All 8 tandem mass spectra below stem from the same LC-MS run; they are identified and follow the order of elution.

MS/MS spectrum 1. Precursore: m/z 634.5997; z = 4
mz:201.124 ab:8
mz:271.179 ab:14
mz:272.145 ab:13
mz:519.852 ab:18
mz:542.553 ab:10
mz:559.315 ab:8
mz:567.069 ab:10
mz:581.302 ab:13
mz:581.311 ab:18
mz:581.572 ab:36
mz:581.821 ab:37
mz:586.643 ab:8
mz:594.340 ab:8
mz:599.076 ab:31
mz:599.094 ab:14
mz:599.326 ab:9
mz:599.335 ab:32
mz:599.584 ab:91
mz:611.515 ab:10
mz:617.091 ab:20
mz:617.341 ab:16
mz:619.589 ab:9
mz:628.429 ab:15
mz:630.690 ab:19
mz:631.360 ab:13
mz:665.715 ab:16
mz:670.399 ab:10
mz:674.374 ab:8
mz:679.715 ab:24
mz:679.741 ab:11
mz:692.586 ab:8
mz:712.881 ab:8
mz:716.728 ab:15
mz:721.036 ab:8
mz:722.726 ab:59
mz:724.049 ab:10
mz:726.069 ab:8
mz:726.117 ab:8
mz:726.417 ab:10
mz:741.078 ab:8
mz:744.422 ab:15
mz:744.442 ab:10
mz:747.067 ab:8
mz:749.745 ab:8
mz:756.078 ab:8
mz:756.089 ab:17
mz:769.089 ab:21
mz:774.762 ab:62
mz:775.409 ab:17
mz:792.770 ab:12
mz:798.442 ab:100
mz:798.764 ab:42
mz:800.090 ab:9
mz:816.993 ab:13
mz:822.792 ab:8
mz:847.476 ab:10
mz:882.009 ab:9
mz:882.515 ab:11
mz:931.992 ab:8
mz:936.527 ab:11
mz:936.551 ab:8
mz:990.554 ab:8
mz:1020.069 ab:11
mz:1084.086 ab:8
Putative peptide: AAAGVEFEEKFLKTRDDLARLR
ID confidence: 0.90
Annotation: 628.43 [y5]; 630.69 [y15 3+]; 679.72 [y16 3+]; 722.73 [y17 3+]; 774.76 [y19 3+]; 798.44 [y20 3+]; 271.18 [y2-NH3]; 726.42 [y6-NH3]; 670.40 [y11-NH3 2+]; 936.53 [y15-H2O 2+]

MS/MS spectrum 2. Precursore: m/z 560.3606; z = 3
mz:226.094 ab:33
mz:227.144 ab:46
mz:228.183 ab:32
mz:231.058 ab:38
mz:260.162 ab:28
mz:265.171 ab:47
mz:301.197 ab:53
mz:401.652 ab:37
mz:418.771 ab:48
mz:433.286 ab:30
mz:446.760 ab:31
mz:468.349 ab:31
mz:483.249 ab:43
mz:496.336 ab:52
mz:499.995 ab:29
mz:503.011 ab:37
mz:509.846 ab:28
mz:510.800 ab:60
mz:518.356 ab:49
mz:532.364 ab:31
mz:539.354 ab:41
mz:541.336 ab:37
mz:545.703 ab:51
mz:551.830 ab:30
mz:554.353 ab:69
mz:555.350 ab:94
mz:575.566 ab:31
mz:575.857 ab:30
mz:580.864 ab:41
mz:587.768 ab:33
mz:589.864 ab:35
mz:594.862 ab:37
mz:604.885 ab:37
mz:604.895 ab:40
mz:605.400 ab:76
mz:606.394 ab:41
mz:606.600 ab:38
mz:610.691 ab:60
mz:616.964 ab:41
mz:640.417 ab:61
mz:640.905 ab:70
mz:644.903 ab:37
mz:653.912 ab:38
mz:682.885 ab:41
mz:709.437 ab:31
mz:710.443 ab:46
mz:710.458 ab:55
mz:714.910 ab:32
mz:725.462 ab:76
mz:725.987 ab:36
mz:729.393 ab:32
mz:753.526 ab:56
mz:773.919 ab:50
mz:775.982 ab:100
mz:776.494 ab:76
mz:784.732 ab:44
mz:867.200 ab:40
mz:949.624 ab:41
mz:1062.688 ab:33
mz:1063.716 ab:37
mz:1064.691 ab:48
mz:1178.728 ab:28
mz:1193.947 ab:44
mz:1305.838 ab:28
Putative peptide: KTAVAPIERVKLLLQ
ID confidence: 0.90
Annotation: 260.16 [y2]; 604.90 [y10 2+]; 640.42 [y11 2+]; 725.46 [y13 2+]; 775.98 [y14 2+]; 653.91 [b12 2+]; 710.46 [b13 2+]; 227.14 [b5-H2O 2+]; 644.90 [b12-H2O 2+]; 554.35 [precursor-H2O 3+]

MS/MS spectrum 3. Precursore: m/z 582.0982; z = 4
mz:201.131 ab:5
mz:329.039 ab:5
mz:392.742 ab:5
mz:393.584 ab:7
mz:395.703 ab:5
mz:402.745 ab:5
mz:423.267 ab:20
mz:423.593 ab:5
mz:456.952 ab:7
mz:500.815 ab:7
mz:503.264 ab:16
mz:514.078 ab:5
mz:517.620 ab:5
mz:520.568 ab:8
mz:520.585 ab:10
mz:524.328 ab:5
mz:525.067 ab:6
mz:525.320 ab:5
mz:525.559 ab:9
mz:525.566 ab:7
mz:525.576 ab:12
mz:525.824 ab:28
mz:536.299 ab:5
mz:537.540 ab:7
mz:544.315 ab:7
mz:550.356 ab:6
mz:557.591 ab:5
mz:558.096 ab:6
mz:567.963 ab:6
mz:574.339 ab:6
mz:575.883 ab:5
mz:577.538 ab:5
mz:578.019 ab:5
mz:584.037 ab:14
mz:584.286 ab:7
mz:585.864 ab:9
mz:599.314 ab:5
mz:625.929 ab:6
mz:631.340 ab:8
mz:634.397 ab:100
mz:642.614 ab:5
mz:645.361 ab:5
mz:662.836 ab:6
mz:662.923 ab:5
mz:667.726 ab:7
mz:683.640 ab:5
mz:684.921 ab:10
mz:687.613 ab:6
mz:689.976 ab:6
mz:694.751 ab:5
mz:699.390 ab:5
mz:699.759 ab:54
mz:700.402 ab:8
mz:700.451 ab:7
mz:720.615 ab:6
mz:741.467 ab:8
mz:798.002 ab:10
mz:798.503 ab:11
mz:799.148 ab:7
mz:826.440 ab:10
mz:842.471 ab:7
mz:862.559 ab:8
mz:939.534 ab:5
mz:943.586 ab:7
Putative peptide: EVPNYKLITPAVVSERLKIR
ID confidence: 0.90
Annotation: 500.82 [y8 2+]; 550.36 [y9 2+]; 585.86 [y10 2+]; 634.40 [y11 2+]; 423.27 [y11 3+]; 684.92 [y12 2+]; 456.95 [y12 3+]; 741.47 [y13 2+]; 798.00 [y14 2+]; 943.59 [y16 2+]; 699.76 [y18 3+]; 525.07 [y18 4+]; 826.44 [b7-H2O]; 939.53 [b8-H2O]; 503.26 [int. PNYK]; 525.32 [y18 4+ M+1]; 525.57 [y18 4+ M+2]; 798.50 [y14 2+ M+1]

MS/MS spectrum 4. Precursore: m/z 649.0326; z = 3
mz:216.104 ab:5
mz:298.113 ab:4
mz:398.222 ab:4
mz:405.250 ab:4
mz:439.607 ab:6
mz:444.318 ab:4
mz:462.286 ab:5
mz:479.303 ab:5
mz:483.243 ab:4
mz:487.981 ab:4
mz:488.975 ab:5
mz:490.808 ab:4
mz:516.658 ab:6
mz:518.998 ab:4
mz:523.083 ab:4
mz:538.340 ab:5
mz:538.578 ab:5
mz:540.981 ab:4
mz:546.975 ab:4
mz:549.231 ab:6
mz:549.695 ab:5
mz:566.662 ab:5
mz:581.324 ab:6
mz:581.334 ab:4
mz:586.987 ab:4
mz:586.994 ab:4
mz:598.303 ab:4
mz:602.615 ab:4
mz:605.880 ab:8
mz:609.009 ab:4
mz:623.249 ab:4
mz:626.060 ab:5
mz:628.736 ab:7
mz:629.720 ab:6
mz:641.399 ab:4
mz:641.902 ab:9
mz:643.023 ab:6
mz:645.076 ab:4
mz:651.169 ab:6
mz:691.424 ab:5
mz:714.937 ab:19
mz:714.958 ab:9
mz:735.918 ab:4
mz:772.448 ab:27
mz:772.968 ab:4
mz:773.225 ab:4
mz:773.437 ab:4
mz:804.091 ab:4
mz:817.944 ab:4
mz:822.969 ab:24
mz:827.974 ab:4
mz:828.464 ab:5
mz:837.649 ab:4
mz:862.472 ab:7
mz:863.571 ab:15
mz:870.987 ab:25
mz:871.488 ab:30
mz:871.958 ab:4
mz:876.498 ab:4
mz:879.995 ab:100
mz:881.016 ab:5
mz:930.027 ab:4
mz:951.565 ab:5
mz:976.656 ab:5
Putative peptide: SVNTDFAFSLYKKLALK
ID confidence: 0.99
Annotation: 444.32 [y4]; 863.57 [y7]; 976.66 [y8]; 605.88 [y10 2+]; 641.40 [y11 2+]; 714.94 [y12 2+]; 772.45 [y13 2+]; 822.97 [y14 2+]; 880.00 [y15 2+]; 586.99 [y15 3+]; 870.99 [y15-H2O 2+]; 871.49 [y15-NH3 2+]; 643.02 [precursor-H2O 3+]; 405.25 [int. LYK]

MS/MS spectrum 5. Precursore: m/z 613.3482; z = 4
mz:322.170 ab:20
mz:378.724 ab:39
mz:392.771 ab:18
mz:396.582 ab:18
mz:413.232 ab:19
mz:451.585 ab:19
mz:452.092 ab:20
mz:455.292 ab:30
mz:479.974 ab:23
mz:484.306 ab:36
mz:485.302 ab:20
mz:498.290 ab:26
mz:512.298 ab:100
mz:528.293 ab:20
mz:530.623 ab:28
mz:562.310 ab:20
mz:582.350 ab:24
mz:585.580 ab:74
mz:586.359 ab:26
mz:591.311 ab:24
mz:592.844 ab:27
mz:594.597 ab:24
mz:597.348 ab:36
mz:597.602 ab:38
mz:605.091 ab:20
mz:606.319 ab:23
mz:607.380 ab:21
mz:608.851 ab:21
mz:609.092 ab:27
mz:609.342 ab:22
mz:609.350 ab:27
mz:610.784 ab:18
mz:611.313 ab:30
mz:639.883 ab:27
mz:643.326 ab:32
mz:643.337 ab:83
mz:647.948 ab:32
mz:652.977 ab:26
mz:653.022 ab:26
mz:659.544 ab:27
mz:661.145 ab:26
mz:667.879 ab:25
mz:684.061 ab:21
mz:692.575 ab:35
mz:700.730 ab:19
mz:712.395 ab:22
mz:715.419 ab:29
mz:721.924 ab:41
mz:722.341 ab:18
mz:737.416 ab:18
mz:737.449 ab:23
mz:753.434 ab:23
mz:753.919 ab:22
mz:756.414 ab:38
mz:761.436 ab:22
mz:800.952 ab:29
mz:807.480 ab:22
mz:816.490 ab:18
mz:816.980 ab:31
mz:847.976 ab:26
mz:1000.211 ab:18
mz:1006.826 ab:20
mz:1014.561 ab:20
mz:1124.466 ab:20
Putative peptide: ARGNIMLSQKLQM[Oxidation]ILKDYAKL
ID confidence: 0.90
Annotation: 737.42 [y6]; 847.98 [y14 2+]; 512.30 [b5]; 643.34 [b6]; 322.17 [b6 2+]; 756.41 [b7]; 800.95 [b14 2+]; 653.02 [b17 3+]; 591.31 [y5-H2O]; 667.88 [y11-NH3 2+]; 413.23 [b8-H2O 2+]; 597.35 [precursor-CH4SO 4+]; 608.85 [precursor-H2O 4+]; 609.09 [precursor-NH3 4+]; 597.60 [precursor-CH4SO 4+ M+1]; 609.34 [precursor-NH3 4+ M+1]

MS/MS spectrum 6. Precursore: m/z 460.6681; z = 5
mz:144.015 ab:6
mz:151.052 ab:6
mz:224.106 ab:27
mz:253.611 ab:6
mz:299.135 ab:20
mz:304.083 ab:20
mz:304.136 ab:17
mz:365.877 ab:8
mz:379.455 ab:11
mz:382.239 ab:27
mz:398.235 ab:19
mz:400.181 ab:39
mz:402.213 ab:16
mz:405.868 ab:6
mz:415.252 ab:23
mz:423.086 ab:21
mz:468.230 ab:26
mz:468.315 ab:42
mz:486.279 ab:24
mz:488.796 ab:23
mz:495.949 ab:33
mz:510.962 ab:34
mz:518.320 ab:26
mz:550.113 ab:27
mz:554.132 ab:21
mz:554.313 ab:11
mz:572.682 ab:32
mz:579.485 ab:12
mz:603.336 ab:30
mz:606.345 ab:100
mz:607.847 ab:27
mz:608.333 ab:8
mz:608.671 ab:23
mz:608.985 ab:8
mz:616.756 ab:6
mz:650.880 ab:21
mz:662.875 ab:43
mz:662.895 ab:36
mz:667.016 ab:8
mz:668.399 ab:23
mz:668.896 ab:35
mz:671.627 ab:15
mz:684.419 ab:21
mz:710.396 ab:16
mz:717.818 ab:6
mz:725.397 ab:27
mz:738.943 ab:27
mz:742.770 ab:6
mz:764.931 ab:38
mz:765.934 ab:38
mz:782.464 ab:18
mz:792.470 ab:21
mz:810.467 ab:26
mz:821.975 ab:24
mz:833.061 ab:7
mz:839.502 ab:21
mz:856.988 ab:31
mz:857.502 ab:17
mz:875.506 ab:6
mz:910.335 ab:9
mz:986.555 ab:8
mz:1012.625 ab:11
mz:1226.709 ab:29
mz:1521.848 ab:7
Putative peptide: TILSATALGFLAHKRGLFVHF
ID confidence: 0.90
Annotation: 402.21 [y3]; 875.51 [y7]; 606.35 [y10 2+]; 662.90 [y11 2+]; 764.93 [y13 2+]; 856.99 [y15 2+]; 986.56 [y18 2+]; 415.25 [b4]; 810.47 [b9-H2O]; 782.46 [b15-NH3 2+]

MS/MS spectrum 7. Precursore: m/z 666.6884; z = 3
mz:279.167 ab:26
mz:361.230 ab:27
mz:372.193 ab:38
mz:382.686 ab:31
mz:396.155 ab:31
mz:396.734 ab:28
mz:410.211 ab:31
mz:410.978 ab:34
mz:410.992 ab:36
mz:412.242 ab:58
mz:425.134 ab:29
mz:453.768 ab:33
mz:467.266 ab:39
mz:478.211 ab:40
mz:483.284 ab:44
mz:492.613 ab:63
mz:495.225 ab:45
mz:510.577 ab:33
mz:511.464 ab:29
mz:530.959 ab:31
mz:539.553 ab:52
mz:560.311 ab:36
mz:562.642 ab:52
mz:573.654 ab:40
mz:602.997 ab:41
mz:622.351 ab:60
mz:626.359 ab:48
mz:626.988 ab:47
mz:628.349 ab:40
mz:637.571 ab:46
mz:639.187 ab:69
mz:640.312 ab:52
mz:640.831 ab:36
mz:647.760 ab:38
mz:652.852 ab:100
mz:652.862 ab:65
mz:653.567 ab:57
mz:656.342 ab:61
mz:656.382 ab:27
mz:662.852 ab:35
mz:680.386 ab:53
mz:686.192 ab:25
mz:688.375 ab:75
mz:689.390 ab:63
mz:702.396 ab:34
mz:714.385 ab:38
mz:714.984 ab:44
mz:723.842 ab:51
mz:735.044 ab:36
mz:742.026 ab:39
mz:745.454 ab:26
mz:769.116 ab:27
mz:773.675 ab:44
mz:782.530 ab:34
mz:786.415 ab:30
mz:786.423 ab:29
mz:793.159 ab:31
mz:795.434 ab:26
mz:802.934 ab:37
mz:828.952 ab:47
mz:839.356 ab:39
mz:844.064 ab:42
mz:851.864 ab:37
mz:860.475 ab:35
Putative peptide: RHQGIDILVSNAAVNPFF
ID confidence: 0.90
Annotation: 410.21 [y3]; 467.27 [b8 2+]; 560.31 [b10 2+]; 652.86 [b12 2+]; 688.38 [b13 2+]; 786.42 [b15-NH3 2+]

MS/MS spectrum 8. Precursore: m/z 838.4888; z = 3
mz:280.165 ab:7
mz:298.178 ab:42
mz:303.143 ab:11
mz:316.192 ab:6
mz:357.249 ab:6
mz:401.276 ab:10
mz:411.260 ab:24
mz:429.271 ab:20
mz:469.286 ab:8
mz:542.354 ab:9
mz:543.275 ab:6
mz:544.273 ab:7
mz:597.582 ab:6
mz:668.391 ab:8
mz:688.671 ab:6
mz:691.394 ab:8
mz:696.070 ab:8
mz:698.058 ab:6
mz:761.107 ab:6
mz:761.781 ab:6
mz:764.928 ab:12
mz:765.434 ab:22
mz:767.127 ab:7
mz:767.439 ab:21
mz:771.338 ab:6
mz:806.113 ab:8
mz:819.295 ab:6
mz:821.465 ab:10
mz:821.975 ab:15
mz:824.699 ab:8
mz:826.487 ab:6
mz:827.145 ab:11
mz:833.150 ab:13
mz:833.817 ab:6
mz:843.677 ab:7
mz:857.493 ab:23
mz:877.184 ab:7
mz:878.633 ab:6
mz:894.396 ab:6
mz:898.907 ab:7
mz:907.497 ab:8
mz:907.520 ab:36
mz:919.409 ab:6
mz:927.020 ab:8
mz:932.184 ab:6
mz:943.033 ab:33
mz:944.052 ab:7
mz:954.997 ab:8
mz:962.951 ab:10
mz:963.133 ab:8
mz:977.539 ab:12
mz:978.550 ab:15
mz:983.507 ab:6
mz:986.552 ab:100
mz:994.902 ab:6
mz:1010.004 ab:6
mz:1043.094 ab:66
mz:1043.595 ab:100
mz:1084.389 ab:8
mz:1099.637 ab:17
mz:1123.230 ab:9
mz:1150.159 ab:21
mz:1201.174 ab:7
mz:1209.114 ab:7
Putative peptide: LTTILSATALGFLAHKRGLFVHF
ID confidence: 0.90
Annotation: 303.14 [y2]; 764.93 [y13 2+]; 821.47 [y14 2+]; 907.52 [y16 2+]; 943.03 [y17 2+]; 986.55 [y18 2+]; 1043.09 [y19 2+]; 1099.64 [y20 2+]; 1150.16 [y21 2+]; 316.19 [b3]; 429.27 [b4]; 542.35 [b5]; 977.54 [y18-H2O 2+]; 298.18 [b3-H2O]; 411.26 [b4-H2O]; 401.28 [a4]; 765.43 [y13 2+ M+1]; 821.98 [y14 2+ M+1]; 1043.60 [y19 2+ M+1]

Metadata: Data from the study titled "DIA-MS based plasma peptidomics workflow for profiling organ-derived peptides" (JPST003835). Material from Mus musculus was analysed. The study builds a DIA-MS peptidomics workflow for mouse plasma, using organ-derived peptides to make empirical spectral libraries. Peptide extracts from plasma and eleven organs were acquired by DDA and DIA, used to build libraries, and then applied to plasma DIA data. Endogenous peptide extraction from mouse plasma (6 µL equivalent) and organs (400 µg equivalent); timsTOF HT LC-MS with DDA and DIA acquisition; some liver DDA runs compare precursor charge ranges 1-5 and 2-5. Recorded for this sample: material: liver; extract: endogenous peptide extract. Protease treatment was omitted before the peptides were measured. Spectrometer: timsTOF HT.